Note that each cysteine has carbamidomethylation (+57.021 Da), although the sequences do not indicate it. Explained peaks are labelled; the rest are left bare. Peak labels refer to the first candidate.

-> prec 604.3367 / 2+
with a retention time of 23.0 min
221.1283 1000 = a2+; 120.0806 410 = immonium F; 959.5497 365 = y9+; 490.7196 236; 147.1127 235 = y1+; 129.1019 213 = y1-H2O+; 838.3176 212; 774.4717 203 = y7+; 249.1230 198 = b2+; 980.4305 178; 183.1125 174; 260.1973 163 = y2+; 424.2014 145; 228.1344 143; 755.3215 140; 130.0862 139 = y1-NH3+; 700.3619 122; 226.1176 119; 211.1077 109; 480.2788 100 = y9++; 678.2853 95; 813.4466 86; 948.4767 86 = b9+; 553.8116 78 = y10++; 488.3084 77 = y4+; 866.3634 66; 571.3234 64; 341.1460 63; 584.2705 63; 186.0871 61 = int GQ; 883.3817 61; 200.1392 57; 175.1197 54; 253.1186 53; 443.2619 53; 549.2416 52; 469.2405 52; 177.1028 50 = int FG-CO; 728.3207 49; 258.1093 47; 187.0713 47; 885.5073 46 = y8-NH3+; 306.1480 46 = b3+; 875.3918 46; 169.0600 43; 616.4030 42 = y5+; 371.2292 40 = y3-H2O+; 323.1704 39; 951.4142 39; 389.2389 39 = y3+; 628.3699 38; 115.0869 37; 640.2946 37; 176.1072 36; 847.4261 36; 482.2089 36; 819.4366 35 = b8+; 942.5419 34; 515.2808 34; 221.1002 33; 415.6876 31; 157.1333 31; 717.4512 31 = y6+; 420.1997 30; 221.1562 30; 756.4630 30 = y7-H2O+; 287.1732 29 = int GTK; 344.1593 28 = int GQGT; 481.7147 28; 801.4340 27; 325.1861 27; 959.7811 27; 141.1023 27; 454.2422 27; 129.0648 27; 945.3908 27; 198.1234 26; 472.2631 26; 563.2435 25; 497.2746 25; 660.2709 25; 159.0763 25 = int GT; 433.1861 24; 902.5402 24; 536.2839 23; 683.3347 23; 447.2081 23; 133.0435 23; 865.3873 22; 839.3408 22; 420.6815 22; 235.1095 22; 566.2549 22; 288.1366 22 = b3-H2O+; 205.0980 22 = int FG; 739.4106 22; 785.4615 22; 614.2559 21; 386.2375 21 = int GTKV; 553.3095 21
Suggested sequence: TFGQGTKVEIK, 99%
Theoretical neutral mass: 1206.6608 Da
Intensity explained: 50%
Measured neutral mass: 1206.659 Da
Cleavage: one end was not made by the enzyme
Order taken from the database: none

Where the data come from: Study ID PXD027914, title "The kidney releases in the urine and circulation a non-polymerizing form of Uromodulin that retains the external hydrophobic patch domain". Sample species: Homo sapiens. Sample conditions: material: urine; method: Orbitrap Exploris 480, FAIMS 3 compensation voltages, 180 min gradient. The proteins underwent trypsin digestion. Frag. method: HCD.